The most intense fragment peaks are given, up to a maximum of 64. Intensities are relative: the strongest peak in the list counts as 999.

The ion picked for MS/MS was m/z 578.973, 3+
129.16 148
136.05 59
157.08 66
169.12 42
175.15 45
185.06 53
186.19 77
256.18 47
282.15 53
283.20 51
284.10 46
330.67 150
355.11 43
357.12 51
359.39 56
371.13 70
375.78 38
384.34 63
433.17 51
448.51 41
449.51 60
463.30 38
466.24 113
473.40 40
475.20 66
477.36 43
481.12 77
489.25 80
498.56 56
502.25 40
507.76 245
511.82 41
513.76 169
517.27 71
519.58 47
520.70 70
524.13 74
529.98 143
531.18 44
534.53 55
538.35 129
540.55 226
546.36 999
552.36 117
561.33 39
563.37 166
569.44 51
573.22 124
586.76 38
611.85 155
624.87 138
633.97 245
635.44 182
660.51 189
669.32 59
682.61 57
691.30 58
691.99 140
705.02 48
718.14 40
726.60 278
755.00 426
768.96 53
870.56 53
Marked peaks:
| m/z | ion |
|---|---|
| 175.15 | y(1) +R |
| 563.37 | y(5) |
| 660.51 | y(6) +P |
| 330.67 | y(6)++ |
| 870.56 | y(8) +PL |
| 513.76 | y(9)++ +R |
| 691.99 | y(12)++ +IQD |
| 186.19 | b(2) +KG |
| 726.60 | y(13)-H3PO4++ |
| 755.00 | y(14)-H3PO4++ |
| 169.12 | b(2)-NH3 |
| 691.30 | b(6)-H2O |
| 384.34 | b(7)-H3PO4++ |
| 489.25 | b(9)-H3PO4++ |
| 466.24 | b(4) or y(4) |
| 635.44 | y(11)++ or b(11)++ |
| 546.36 | precursor-H3PO4+++ |
| 573.22 | precursor-H2O+++ |
Candidates:
- KGS[Phospho]IQDRPLPPPPPR [99%]
Mods: phosphorylation on S3
Elemental formula: C74H124N23O23P
Calculated monoisotopic mass: 1733.8978 Da
Bond coverage: 7 of 14
Protein's organism: Homo sapiens
Neutral mass: 1733.897 Da
Order not fixed by the main ion series: K1-G2, I4-D6, P8-L9

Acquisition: Sample organism: Homo sapiens. Sample details: material: fresh frozen brain tissue; clinical group: glioblastoma multiforme. MS used: Orbitrap Fusion Lumos. Fragments were measured at unit resolution, so match them within 0.5 m/z.